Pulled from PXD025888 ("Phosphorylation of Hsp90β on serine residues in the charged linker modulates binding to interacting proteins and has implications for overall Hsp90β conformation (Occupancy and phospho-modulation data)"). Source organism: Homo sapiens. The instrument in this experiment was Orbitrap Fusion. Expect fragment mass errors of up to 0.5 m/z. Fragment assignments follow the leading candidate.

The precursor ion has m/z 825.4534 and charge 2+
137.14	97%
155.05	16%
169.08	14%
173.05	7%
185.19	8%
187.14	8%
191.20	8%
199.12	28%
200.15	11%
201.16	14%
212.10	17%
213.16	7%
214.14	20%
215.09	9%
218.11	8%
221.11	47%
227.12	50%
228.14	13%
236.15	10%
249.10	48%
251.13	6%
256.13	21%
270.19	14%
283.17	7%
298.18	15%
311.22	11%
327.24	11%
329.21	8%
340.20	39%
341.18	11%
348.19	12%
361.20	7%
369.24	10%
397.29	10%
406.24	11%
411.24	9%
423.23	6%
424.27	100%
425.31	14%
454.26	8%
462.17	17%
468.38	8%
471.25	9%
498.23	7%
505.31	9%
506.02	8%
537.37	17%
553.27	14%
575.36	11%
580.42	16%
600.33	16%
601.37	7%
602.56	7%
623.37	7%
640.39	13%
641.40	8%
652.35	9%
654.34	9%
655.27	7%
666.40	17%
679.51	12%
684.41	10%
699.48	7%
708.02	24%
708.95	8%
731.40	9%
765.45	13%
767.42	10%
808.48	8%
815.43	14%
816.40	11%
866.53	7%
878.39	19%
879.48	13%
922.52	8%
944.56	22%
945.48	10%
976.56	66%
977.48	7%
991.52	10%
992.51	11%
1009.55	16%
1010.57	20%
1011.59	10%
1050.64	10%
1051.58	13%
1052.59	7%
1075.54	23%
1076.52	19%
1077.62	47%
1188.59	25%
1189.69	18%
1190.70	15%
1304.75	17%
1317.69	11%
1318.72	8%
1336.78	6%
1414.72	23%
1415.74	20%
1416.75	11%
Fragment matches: 155.05 y1 | 256.13 y2 | 327.24 y3 | 424.27 y4 | 537.37 y5 | 684.41 y6 | 815.43 y7 | 944.56 y8 | 1075.54 y9 | 1188.59 y10 | 1317.69 y11 | 1414.72 y12 | 708.02 y12++ | 236.15 b2 | 462.17 b4 | 575.36 b5 | 137.14 y1-H2O | 406.24 y4-H2O | 666.40 y6-H2O | 218.11 b2-H2O | 425.31 y4 isotope | 945.48 y8 isotope | 1076.52 y9 isotope | 1189.69 y10 isotope | 1318.72 y11 isotope | 1415.74 y12 isotope
Peptide matches:
  K(+8.01)VPELMEMFLPATK(+8.01), probability 0.99
Mods: a heavy SILAC label on K1 and a heavy SILAC label on K14 | Matched intensity: 36% | Protein: AP-1 complex subunit gamma-1 (AP1G1, O43747) | Position in protein: 167-180 | Species: Homo sapiens